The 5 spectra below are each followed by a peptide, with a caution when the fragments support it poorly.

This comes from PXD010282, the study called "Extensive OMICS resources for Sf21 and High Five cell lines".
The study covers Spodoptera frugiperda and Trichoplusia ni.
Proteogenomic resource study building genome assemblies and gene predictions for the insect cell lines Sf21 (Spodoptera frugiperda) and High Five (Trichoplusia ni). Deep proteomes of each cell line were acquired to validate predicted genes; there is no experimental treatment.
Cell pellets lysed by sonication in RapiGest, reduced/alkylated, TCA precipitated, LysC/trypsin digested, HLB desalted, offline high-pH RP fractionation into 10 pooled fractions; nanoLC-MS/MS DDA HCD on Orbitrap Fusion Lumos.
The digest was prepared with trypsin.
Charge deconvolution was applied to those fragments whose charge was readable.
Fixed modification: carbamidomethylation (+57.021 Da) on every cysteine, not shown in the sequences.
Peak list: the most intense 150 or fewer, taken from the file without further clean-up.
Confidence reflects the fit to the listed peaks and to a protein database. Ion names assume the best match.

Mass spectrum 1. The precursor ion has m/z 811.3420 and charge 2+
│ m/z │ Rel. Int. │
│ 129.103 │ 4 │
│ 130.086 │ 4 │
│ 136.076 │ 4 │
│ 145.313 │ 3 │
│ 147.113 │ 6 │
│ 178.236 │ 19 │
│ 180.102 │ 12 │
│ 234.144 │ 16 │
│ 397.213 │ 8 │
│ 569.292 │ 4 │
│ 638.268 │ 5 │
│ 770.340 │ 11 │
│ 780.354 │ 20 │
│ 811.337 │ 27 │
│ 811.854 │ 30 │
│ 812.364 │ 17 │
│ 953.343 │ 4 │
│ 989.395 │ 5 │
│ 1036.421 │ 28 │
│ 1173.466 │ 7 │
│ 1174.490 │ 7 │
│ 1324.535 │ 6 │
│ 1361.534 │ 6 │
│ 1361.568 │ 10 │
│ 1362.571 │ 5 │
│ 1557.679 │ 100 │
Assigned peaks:
- 147.113: y1 +K
- 234.144: y2 +S
- 397.213: y3 +Y
- 569.292: y5 +AT
- 1036.421: y10
- 1173.466: y11 +H
- 1361.568: y13 +ST
- 129.103: y1-H2O
- 130.086: y1-NH3
- 989.395: b10-CH4SO
- 1324.535: b13-CH4SO
- 811.337: precursor++
- 136.076: imm(Y)
- 1362.571: y13 iso1
Plausible peptides:
  LM(ox)STHGDSADATYSK with a sodium ion in place of a proton (+21.982 Da) (unlocalised), probability 0.90

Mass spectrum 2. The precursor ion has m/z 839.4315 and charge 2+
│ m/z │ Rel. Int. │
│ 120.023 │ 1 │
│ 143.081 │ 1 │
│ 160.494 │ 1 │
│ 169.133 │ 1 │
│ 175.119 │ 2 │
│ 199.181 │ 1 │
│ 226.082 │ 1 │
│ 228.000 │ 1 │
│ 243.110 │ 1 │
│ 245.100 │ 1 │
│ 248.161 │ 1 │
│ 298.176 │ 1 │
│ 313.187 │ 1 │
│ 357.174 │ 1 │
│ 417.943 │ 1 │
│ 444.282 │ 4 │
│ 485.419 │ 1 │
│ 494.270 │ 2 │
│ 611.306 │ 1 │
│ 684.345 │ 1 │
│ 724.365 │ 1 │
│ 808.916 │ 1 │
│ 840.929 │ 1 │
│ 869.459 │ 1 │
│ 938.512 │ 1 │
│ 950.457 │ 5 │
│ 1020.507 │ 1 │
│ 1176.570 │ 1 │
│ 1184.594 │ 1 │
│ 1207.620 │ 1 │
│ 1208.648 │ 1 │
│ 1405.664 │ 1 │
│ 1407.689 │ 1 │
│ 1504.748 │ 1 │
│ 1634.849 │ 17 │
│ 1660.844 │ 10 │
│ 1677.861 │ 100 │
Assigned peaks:
- 175.119: y1 +R
- 494.270: y4 +AFT
- 724.365: y6 +TE
- 950.457: y8 +PE
- 143.081: b1 +(carb)-V
- 313.187: b3 +IG
- 1184.594: b11
- 1176.570: y10-NH3
- 1405.664: y13-NH3
- 1677.861: precursor
Plausible peptides:
  (carb)-VIGTASRPETEAFTR, probability 0.40

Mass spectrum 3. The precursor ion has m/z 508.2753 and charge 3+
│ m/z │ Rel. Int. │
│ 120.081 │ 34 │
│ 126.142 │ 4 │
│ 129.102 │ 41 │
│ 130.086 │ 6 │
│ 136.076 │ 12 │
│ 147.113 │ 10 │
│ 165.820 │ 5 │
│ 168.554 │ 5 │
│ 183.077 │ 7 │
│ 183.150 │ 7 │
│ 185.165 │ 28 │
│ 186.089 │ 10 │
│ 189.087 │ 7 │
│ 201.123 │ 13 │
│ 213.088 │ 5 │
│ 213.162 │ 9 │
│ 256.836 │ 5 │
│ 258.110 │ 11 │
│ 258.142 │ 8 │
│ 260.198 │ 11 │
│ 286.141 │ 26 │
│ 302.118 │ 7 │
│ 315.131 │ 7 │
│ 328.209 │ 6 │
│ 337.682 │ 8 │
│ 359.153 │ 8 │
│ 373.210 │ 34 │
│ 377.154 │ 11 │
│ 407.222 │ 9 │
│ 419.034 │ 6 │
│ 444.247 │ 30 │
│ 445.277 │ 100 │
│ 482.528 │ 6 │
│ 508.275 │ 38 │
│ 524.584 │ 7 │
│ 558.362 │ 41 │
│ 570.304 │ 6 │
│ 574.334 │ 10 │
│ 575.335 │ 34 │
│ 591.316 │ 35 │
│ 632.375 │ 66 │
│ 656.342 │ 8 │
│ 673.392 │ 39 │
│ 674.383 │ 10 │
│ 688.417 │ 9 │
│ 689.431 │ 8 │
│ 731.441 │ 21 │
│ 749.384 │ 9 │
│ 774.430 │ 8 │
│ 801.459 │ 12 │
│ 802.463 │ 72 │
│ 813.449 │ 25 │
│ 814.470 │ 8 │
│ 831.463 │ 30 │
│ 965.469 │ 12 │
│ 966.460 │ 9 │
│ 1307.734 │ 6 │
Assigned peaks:
- 147.113: y1 +K
- 260.198: y2 +L
- 445.277: y4 +GQ
- 558.362: y5 +I
- 673.392: y6 +D
- 831.463: y8 +GT
- 444.247: b4
- 591.316: b5 +F
- 749.384: b7 +TG
- 965.469: b9 +TD
- 129.102: y1-H2O
- 130.086: y1-NH3
- 813.449: y8-H2O
- 337.682: b6-H2O++
- 508.275: precursor+++
- 186.089: int GQ
- 201.123: int VT
- 286.141: int DIG
- 120.081: imm(F)
Plausible peptides:
  KVTDFTGTDIGQLK, probability 0.99

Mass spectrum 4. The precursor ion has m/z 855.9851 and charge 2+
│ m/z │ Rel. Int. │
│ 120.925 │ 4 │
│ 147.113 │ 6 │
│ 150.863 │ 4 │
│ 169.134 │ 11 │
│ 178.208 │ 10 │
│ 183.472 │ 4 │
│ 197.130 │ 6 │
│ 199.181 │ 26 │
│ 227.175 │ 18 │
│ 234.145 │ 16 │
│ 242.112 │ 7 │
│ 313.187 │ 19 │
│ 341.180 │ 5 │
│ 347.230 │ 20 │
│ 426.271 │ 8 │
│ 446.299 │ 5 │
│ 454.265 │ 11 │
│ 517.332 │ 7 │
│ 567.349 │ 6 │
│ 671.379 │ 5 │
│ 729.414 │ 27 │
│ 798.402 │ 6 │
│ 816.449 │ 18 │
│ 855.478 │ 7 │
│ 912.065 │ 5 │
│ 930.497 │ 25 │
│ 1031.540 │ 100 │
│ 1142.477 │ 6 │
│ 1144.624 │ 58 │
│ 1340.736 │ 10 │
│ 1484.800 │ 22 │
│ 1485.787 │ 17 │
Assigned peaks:
- 147.113: y1 +K
- 234.145: y2 +S
- 347.230: y3 +L
- 446.299: y4 +V
- 517.332: y5 +A
- 729.414: y7 +PN(deam)
- 816.449: y8 +S
- 930.497: y9 +N
- 1031.540: y10 +T
- 1144.624: y11 +L
- 1340.736: y13 +PV
- 1484.800: y15 +SG
- 227.175: b2 +IL
- 567.349: b6
- 199.181: a2
- 169.134: int PV-CO
- 197.130: int PV
- 242.112: int SGP
- 341.180: int SGPV
Plausible peptides:
  ILSGPVLTNSPN(deam)AVLSK, probability 0.98

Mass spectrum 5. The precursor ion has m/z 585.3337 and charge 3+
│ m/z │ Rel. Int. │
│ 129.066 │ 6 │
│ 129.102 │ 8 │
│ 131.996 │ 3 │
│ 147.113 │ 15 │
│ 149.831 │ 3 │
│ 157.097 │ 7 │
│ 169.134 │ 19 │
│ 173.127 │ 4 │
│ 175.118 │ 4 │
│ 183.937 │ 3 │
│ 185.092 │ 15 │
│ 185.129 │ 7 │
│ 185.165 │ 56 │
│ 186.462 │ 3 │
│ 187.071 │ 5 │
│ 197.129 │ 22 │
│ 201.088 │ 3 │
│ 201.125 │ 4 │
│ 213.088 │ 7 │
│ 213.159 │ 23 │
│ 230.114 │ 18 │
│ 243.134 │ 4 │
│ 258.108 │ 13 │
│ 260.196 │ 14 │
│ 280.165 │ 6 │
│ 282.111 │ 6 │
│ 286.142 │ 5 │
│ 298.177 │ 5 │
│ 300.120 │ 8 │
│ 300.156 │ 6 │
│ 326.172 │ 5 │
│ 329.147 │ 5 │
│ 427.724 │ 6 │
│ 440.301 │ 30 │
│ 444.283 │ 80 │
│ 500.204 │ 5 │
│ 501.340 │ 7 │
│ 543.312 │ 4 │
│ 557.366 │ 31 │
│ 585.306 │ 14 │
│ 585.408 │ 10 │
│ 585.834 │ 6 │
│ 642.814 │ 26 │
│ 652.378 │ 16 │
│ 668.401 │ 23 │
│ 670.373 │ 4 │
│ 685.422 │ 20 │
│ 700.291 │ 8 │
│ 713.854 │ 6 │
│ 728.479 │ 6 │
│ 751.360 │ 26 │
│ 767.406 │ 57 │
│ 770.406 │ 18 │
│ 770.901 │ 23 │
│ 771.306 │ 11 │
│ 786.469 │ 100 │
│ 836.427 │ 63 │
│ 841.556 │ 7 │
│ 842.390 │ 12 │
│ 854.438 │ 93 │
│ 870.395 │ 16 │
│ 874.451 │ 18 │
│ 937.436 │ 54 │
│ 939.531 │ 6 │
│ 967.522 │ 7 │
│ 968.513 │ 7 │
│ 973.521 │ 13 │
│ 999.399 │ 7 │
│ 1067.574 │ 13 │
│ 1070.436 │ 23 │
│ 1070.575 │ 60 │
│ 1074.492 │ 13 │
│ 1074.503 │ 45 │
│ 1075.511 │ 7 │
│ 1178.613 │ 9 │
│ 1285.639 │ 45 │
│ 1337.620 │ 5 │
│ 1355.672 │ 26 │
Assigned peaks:
- 147.113: y1 +K
- 260.196: y2 +I
- 444.283: y4 +PS
- 557.366: y5 +L
- 685.422: y6 +Q
- 786.469: y7 +T
- 440.301: b4
- 652.378: b6 +PD
- 767.406: b7 +D
- 854.438: b8 +S
- 427.724: b8++
- 967.522: b9 +L
- 129.102: y1-H2O
- 668.401: y6-NH3
- 836.427: b8-H2O
- 1178.613: b11-H2O
- 939.531: a9
- 157.097: int PS-CO
- 173.127: int SL-CO
- 185.092: int PS
- 201.125: int SL
- 213.088: int PD
- 230.114: int TQ
- 280.165: int LPS-H2O
- 298.177: int LPS
- 326.172: int LPD
Plausible peptides:
  LRGLPDDSLTQLPSIK with an M+1 precursor, probability 0.99